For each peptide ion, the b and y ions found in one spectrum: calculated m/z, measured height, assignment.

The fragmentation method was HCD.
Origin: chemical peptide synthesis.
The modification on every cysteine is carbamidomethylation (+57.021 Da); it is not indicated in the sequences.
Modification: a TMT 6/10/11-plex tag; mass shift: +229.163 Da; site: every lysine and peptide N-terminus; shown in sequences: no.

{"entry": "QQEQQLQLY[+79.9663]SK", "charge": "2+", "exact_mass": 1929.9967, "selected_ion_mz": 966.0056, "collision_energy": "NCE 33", "ions": [[358.2288, 999, "b1"], [376.2757, 719, "y1"], [463.3078, 729, "y2"], [486.2874, 639, "b2"], [615.3300, 759, "b3"], [706.3374, 539, "y3"], [743.3885, 559, "b4"], [819.4215, 599, "y4"], [871.4471, 949, "b5"], [947.4800, 160, "y5"], [984.5312, 779, "b6"], [1060.5641, 440, "y6"], [1112.5897, 659, "b7"], [1225.6738, 350, "b8"], [1445.7239, 130, "y9"], [1468.7035, 190, "b9"], [1555.7355, 130, "b10"], [1573.7825, 170, "y10"]]}

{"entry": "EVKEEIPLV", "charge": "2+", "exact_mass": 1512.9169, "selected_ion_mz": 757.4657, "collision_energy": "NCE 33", "ions": [[231.1703, 60, "y2"], [328.2231, 340, "y3"], [359.2128, 50, "b1"], [441.3072, 20, "y4"], [458.2812, 20, "b2"], [472.7945, 80, "b4^2"], [537.3158, 889, "b5^2"], [593.8578, 999, "b6^2"], [642.3842, 190, "b7^2"], [698.9262, 260, "b8^2"], [944.5817, 10, "b4"], [1073.6243, 100, "b5"], [1186.7084, 120, "b6"]]}

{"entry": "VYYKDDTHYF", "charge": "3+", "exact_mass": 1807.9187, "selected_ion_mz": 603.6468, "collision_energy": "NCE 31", "ions": [[166.0863, 30, "y1"], [329.1496, 100, "y2"], [329.2386, 30, "b1"], [466.2085, 30, "y3"], [492.3019, 30, "b2"], [506.8152, 40, "b4^2"], [564.3287, 120, "b5^2"], [567.2562, 30, "y4"], [621.8422, 789, "b6^2"], [672.3660, 999, "b7^2"], [740.8954, 350, "b8^2"], [1343.7247, 10, "b7"]]}

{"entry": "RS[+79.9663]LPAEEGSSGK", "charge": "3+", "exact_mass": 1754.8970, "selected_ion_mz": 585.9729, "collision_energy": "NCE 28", "ions": [[193.6393, 40, "b1^2"], [260.6682, 80, "y3^2"], [277.1385, 280, "b2^2"], [333.6805, 100, "b3^2"], [376.2757, 210, "y1"], [382.2069, 60, "b4^2"], [386.2713, 110, "b1"], [397.2163, 50, "y6^2"], [417.7254, 260, "b5^2"], [433.2972, 460, "y2"], [482.2467, 579, "b6^2"], [520.3292, 529, "y3"], [545.7825, 659, "y9^2"], [546.7681, 999, "b7^2"], [575.2787, 340, "b8^2"], [602.3246, 480, "y10^2"], [607.3613, 370, "y4"], [618.7948, 190, "b9^2"], [662.3108, 90, "b10^2"], [664.3827, 709, "y5"], [666.3538, 110, "b3"], [793.4253, 320, "y6"], [922.4679, 80, "y7"], [1090.5577, 200, "y9"]]}

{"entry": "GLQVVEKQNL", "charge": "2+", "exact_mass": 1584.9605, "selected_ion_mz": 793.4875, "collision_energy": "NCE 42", "ions": [[287.1917, 450, "b1"], [400.2757, 440, "b2"], [528.3343, 999, "b3"], [606.8895, 140, "b7^2"], [627.4027, 589, "b4"], [670.9188, 70, "b8^2"], [726.4711, 350, "b5"], [727.9402, 70, "b9^2"], [731.4613, 190, "y4"], [855.5137, 270, "b6"], [860.5039, 150, "y5"], [959.5723, 130, "y6"], [1058.6407, 100, "y7"], [1186.6993, 60, "y8"]]}

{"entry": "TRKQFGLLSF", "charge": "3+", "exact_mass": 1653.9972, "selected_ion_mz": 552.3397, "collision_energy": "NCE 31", "ions": [[166.0863, 509, "y1"], [253.1183, 539, "y2"], [486.8214, 30, "b4^2"], [487.3190, 70, "b2"], [560.3556, 30, "b5^2"], [588.8663, 230, "b6^2"], [645.4083, 999, "b7^2"], [701.9504, 939, "b8^2"], [745.4664, 450, "b9^2"]]}

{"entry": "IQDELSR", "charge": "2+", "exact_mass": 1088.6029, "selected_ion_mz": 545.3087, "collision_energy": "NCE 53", "ions": [[175.1190, 889, "y1"], [262.1510, 170, "y2"], [343.2543, 539, "b1"], [375.2350, 260, "y3"], [471.3128, 270, "b2"], [504.2776, 320, "y4"], [586.3398, 999, "b3"], [619.3046, 40, "y5"], [715.3824, 170, "b4"]]}

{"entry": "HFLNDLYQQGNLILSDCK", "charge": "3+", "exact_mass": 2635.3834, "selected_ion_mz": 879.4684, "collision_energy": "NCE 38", "ions": [[257.6524, 10, "b2^2"], [314.1944, 30, "b3^2"], [367.2291, 240, "b1"], [371.2159, 70, "b4^2"], [376.2757, 210, "y1"], [426.2284, 10, "y5^2"], [428.7294, 999, "b5^2"], [485.2714, 300, "b6^2"], [514.2975, 190, "b2"], [536.3064, 599, "y2"], [566.8030, 110, "b7^2"], [627.3816, 150, "b3"], [630.8323, 120, "b8^2"], [651.3333, 210, "y3"], [694.8616, 110, "b9^2"], [723.3724, 110, "b10^2"], [738.3654, 649, "y4"], [741.4245, 100, "b4"], [780.3939, 70, "b11^2"], [834.4349, 20, "y12^2"], [836.9359, 110, "b12^2"], [851.4494, 709, "y5"], [856.4515, 569, "b5"], [964.5335, 290, "y6"], [969.5355, 410, "b6"], [1077.6176, 50, "y7"], [1132.5989, 270, "b7"], [1191.6605, 20, "y8"], [1248.6819, 50, "y9"], [1260.6575, 120, "b8"], [1376.7405, 10, "y10"], [1559.7804, 10, "b11"]]}

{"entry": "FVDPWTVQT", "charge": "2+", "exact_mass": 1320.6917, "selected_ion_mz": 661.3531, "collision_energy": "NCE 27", "ions": [[120.0655, 20, "y1"], [248.1241, 440, "y2"], [347.1925, 80, "y3"], [377.2386, 30, "b1"], [448.2402, 30, "y4"], [476.3070, 80, "b2"], [591.3340, 899, "b3"], [688.3867, 220, "b4"], [731.3723, 20, "y6"], [874.4661, 629, "b5"], [975.5137, 939, "b6"], [1074.5822, 999, "b7"], [1202.6407, 20, "b8"]]}

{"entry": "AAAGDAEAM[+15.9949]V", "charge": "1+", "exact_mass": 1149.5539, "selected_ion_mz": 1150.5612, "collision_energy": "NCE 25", "ions": [[301.2073, 130, "b1"], [372.2444, 220, "b2"], [443.2816, 390, "b3"], [615.3300, 30, "b5"], [686.3671, 999, "b6"], [708.2869, 50, "y7"], [779.3240, 70, "y8"], [815.4097, 649, "b7"], [850.3611, 80, "y9"], [886.4468, 619, "b8"], [1033.4822, 430, "b9"]]}